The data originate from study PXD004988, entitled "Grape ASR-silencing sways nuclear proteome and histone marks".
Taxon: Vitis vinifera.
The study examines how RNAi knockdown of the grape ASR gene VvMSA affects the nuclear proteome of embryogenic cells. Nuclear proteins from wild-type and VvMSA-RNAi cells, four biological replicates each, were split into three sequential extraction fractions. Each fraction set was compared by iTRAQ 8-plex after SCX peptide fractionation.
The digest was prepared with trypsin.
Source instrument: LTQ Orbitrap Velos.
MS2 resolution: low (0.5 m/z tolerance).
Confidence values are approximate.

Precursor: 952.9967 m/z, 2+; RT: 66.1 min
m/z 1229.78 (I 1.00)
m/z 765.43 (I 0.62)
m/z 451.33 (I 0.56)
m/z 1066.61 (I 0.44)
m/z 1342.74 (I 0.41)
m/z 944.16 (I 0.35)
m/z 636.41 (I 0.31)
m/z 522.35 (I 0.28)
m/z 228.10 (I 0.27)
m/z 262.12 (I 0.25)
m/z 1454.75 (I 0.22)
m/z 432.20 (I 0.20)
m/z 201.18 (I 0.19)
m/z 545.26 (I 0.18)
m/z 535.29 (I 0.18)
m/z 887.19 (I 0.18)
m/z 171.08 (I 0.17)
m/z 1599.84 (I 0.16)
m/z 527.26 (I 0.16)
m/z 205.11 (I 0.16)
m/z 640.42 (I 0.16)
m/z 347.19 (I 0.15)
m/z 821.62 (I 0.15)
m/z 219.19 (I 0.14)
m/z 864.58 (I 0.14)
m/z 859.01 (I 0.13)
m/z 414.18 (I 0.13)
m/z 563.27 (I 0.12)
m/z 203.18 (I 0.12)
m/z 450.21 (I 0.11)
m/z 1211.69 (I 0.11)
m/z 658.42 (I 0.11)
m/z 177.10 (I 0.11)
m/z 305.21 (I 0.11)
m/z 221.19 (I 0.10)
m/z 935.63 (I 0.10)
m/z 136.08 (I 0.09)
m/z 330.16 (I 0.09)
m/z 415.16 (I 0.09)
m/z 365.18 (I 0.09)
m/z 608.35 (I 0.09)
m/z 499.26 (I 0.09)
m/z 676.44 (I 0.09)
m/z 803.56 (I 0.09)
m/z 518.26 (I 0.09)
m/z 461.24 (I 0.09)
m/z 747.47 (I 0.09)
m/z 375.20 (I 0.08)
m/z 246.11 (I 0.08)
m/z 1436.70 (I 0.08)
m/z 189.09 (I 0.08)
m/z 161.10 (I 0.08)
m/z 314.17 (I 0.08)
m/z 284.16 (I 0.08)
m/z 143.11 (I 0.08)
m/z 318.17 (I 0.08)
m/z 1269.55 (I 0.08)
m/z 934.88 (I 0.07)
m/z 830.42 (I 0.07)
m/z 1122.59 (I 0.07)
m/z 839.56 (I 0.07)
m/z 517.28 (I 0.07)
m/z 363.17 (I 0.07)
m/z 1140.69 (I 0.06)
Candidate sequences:
* STGFGLIYDSVENAK[iTRAQ8plex] 0.99
Share of listed intensity explained: 67%; Backbone bonds with an ion: 11 of 14; Precursor neutral mass: 1903.979 Da
Peak labels:
- 1229.78: y8
- 765.43: y4
- 451.33: y1
- 1066.61: y7
- 1342.74: y9
- 944.16: p-18(2+)
- 636.41: y3
- 522.35: y2
- 228.10: b3-18
- 1454.75: b14
- 432.20: b5-18
- 545.26: b6-18
- 535.29: a6
- 171.08: b2-18
- 864.58: y5
- 859.01: y13(2+)
- 563.27: b6
- 450.21: b5
- 1211.69: y8-18
- 658.42: b7-18
- 136.08: immonium Y
- 365.18: a4
- 676.44: b7
- 747.47: y4-18
- 375.20: b4-18
- 246.11: b3
- 1436.70: b14-18
- 189.09: b2
- 161.10: a2
- 1269.55: b12
- 830.42: y12(2+)
- 1122.59: b11-18
- 839.56: b8
- 1140.69: b11